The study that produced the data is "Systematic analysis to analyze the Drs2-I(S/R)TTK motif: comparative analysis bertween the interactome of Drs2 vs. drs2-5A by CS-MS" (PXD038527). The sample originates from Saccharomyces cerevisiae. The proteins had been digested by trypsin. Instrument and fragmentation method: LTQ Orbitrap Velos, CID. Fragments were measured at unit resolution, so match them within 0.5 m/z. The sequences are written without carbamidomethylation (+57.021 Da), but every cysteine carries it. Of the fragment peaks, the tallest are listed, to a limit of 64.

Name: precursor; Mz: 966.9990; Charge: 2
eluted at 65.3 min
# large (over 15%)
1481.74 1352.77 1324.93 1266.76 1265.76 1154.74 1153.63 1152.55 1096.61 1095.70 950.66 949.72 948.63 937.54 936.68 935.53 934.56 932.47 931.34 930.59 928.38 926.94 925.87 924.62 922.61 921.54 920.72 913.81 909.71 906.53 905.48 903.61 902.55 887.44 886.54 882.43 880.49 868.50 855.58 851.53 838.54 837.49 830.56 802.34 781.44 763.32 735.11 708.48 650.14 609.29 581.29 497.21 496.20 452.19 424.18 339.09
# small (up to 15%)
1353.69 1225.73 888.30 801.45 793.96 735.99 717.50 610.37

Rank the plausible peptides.
(pyro)-QNLIESISEVEVLPHDK
Certainty: 99%

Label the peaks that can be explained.
- b3, 339.09
- a4, 424.18
- b4, 452.19
- y4, 496.20
- y4 isotope, 497.21
- b5, 581.29
- y5, 609.29
- y5 isotope, 610.37
- y6, 708.48
- b7-H2O, 763.32
- b7, 781.44
- y7, 837.49
- y7 isotope, 838.54
- b8, 868.50
- y8, 936.68
- y8 isotope, 937.54
- y10, 1152.55
- y10 isotope, 1153.63
- y11, 1265.76
- y11 isotope, 1266.76
- y12, 1352.77
- y12 isotope, 1353.69
- y13, 1481.74